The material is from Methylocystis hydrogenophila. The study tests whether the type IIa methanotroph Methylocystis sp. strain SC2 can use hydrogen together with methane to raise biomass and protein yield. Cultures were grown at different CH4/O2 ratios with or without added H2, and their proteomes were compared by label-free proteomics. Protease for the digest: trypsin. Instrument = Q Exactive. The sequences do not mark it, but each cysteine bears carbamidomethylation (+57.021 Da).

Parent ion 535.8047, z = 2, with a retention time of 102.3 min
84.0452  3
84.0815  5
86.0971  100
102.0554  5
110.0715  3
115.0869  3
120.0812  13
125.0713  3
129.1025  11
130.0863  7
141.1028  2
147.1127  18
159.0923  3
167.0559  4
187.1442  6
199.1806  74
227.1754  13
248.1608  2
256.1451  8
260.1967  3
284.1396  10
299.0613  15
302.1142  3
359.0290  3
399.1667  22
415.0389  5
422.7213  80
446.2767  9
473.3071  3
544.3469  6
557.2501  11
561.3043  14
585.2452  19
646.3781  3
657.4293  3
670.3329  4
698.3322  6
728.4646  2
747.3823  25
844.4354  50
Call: LIPWDWIK (99%)
Chemical formula: C55H79N11O11
Error: -1.1 ppm
Share of listed intensity explained: 83%
Backbone bonds with an ion: 6 of 7
Protein: Cytochrome c domain-containing protein (F7D13_10705, A0ABX6EJY8)
Residues: 59-66
Peak annotations: 84.0815 is imm(K-NH3), 86.0971 is imm(L/I), 129.1025 is y1-H2O, 130.0863 is y1-NH3, 147.1127 is y1, 159.0923 is imm(W), 199.1806 is a2, 227.1754 is b2, 256.1451 is internal PW-CO, 260.1967 is y2, 284.1396 is internal PW, 302.1142 is internal WD, 399.1667 is internal PWD, 422.7213 is y6^2, 446.2767 is y3, 561.3043 is y4, 585.2452 is internal PWDW, 698.3322 is internal PWDWI, 747.3823 is y5, 844.4354 is y6
Another precursor seems to contribute: GGEAATIEFAIAGLGVK [z=3] - 473.3071 is y5, 544.3469 is y6, 657.4293 is y7, 728.4646 is y8